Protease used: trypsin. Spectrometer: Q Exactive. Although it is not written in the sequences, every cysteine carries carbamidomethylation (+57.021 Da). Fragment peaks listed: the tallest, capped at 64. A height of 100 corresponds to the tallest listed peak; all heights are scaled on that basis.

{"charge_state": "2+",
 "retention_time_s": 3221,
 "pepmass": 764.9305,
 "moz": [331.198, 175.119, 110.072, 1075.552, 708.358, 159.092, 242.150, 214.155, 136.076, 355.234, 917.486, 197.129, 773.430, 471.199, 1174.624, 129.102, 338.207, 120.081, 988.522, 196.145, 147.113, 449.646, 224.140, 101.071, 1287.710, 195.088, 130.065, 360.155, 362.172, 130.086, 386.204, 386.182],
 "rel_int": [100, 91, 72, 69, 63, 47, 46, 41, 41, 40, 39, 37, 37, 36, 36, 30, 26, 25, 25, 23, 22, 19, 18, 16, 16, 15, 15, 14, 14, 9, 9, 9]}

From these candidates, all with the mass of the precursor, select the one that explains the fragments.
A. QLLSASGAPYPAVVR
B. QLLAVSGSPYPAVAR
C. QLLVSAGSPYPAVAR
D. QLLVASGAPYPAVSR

Candidate C. In terms of matched b and y ions, the counts are 6 for A, 7 for B, 9 for C and 7 for D.

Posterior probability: 99%
Labelled peaks: 175.119 [y1]; 1075.552 [y11]; 242.150 [b2]; 214.155 [a2]; 136.076 [Y immonium]; 355.234 [b3]; 917.486 [y9]; 773.430 [y7]; 1174.624 [y12]; 338.207 [b3-NH3]; 988.522 [y10]; 224.140 [b2-H2O]; 101.071 [a1]; 1287.710 [y13]